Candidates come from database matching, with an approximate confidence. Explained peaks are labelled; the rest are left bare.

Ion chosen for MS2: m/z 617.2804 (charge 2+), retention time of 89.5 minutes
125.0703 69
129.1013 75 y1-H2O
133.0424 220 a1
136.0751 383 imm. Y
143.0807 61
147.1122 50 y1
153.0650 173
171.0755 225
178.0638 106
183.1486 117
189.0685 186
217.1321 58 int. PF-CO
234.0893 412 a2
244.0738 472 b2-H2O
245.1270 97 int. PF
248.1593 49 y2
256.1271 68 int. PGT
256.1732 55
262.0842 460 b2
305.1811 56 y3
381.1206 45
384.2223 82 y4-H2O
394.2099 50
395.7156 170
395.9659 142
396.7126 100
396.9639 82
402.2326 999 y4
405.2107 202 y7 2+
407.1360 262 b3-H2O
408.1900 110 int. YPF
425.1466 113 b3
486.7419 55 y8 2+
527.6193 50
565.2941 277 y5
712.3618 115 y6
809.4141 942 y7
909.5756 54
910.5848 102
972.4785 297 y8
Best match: C[Carbamidomethyl]TYPFYPGTK (99%)
Calculated mass: 1232.5536 Da
Precursor error: -6.0 ppm
Matched intensity: 77%
From protein: Probable RNA-binding protein 46 (RBM46, Q8TBY0)
Position in protein: 368-377
Neutral mass: 1232.546 Da
Order not shown by the fragments: C1-T2

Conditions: The sample material stems from Homo sapiens. Conditions of this sample: material: cultured cells; method: SILAC triplex (light, medium, heavy), Q Exactive HCD DDA; mixed cell types: embryonic stem cells, embryonic stem cell-derived MSC, bone marrow-derived MSC; extract: nuclear protein fraction; fraction: 10. Proteolysis: trypsin. Ion dissociation was performed by HCD.